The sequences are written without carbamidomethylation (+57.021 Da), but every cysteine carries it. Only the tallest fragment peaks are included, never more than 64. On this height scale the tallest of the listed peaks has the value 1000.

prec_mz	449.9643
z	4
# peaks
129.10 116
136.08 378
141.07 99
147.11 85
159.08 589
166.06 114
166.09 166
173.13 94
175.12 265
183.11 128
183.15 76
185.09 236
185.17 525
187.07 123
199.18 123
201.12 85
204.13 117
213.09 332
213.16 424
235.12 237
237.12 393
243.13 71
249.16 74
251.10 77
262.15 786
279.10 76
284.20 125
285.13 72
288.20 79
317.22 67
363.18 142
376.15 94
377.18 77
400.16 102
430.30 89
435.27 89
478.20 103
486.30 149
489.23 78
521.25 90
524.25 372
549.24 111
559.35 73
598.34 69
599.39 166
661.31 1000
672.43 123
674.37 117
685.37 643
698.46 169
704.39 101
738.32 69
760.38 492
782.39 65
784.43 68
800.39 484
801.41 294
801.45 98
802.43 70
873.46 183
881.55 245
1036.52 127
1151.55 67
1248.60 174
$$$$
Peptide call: DAPHGAPDYLVHFDSR (prob. 0.99)
Mods: none; Elemental formula: C80H113N23O25; Calculated mass: 1795.8278 Da; Mass error: +0.2 ppm; Share of listed intensity explained: 42%; Bond coverage: 12 of 15; Taxon: Streptomyces rimosus; Precursor neutral mass: 1795.828 Da; Order not shown by the fragments: D1-A2, P3-G5
Fragment matches:
661.31	y5
262.15	y2
159.08	a2
760.38	y6
136.08	Y immonium
524.25	y4
175.12	y1
873.46	y7
1248.60	y10
363.18	int. APHG
1036.52	y8
187.07	b2
549.24	b6
478.20	b5
400.16	int. HFD
376.15	int. PDY
521.25	a6
377.18	y3
1151.55	y9

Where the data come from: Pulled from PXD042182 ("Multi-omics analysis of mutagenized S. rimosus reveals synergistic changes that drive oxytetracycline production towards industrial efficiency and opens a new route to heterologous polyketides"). The origin of the sample is Streptomyces rimosus subsp. rimosus. Glass-bead lysis in ammonium bicarbonate, trifluoroethanol, DTT/iodoacetamide, trypsin digestion, SepPak cleanup; nanoLC C18 67 min gradient on Q Exactive Plus, data-dependent top 10 HCD; MaxQuant label-free quantification. Experimental condition: material: cells. Protein digestion was performed with trypsin. Where isotope peaks gave a fragment's charge, it was converted to its singly charged m/z.